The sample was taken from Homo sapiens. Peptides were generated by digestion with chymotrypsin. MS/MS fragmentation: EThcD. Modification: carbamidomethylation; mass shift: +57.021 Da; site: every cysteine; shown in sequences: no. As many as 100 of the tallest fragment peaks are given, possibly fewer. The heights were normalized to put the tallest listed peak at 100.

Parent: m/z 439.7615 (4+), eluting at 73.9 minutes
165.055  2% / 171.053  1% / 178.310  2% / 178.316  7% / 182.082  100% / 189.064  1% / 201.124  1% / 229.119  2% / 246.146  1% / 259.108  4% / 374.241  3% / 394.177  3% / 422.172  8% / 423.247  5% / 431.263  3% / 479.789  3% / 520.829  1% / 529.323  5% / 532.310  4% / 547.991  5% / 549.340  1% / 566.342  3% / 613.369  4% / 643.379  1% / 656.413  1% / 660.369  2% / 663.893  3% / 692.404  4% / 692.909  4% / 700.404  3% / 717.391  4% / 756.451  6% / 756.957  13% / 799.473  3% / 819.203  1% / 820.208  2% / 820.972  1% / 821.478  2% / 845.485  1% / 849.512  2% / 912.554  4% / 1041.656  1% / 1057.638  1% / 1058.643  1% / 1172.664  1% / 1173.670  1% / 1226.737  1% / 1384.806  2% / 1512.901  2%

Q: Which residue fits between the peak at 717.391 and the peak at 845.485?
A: It works out to 128.094, which fits lysine (K) (residue mass 128.095).

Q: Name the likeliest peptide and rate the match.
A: VEKGTQGKIVDLVKEL (secure)

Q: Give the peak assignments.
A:
m/z 201.124: a2
m/z 229.119: b2
m/z 246.146: c2
m/z 374.241: c3
m/z 423.247: c8++
m/z 431.263: c4
m/z 479.789: c9++
m/z 520.829: z9++
m/z 529.323: c10++
m/z 532.310: c5
m/z 547.991: c15+++
m/z 549.340: z10++
m/z 613.369: z11++
m/z 643.379: c12++
m/z 660.369: c6
m/z 663.893: z12++
m/z 692.404: z13++
m/z 692.909: c13++
m/z 700.404: z6
m/z 717.391: c7
m/z 756.451: z14++
m/z 756.957: c14++
m/z 799.473: z7
m/z 820.972: z15++
m/z 821.478: c15++
m/z 845.485: c8
m/z 912.554: z8
m/z 1041.656: z9+H
m/z 1057.638: c10
m/z 1058.643: c10 iso1
m/z 1172.664: c11
m/z 1173.670: c11 iso1
m/z 1226.737: z11+H
m/z 1384.806: z13+H
m/z 1512.901: c14

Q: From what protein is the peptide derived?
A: Alpha-1-antitrypsin (SERPINA1, P01009), residues 185 to 200.